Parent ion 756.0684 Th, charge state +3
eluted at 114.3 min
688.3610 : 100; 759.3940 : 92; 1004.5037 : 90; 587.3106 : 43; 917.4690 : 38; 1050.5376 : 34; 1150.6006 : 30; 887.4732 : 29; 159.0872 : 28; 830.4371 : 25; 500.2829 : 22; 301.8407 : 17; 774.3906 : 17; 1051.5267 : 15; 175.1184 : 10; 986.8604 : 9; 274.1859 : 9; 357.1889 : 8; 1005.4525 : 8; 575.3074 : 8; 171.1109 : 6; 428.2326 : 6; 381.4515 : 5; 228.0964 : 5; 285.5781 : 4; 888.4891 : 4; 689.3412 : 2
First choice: VAWAQAFIYVISSAATSPEVR
ID confidence: confident
Mods: none; Elemental formula: C105H160N26O30; Backbone bonds with an ion: 15 of 20; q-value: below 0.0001; From protein: eIF-2-alpha kinase activator GCN1 (SMACR_07644, A0A8S8ZWV6); Residues: 591-611; Protein's organism: Sordaria macrospora; Precursor neutral mass: 2265.183 Da
Assignments:
| m/z | ion |
|---|---|
| 171.1109 | b2 |
| 175.1184 | y1 |
| 274.1859 | y2 |
| 357.1889 | b3 |
| 428.2326 | b4 |
| 500.2829 | y4 |
| 587.3106 | y5 |
| 688.3610 | y6 |
| 759.3940 | y7 |
| 774.3906 | b7 |
| 830.4371 | y8 |
| 887.4732 | b8 |
| 917.4690 | y9 |
| 1004.5037 | y10 |
| 1050.5376 | b9 |

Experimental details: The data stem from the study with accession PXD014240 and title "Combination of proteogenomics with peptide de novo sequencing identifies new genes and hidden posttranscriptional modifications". Species of origin: Sordaria macrospora. Sample details: strain: R19027 (wild type); genotype: wild type; genome: PRJNA391581; material: mycelium; time: 7 days; medium: BMM liquid medium; method: trypsin digestion, pH 8. Digestion enzyme: trypsin.